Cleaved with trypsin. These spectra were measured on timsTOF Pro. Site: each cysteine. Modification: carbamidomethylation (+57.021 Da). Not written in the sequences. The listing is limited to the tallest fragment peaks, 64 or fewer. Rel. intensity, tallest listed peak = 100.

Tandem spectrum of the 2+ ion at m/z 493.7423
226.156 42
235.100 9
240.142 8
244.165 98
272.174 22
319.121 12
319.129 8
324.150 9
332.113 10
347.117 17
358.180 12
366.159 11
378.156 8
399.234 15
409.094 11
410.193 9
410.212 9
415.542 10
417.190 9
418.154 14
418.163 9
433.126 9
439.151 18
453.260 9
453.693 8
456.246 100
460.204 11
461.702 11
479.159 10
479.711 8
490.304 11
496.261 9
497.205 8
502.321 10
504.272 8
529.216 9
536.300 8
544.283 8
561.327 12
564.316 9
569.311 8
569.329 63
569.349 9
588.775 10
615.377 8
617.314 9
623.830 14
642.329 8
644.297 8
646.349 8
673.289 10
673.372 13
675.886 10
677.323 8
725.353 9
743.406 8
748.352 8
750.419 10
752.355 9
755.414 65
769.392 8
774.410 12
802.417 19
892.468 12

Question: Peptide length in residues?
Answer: 8 residues.

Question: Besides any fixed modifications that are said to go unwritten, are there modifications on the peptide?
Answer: No, nothing to report.

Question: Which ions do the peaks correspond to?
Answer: {"y(2)": 244.17, "y(4)": 456.25, "y(5)": 569.33, "y(6)": 755.41, "b(3)": 418.15, "y(2)-H2O": 226.16, "int(CWI)": 460.20}

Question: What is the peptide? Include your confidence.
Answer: ACWIPDPK [very likely]

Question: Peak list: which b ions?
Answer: b3.

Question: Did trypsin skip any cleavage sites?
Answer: None.

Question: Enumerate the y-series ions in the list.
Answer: y2, y4, y5 and y6.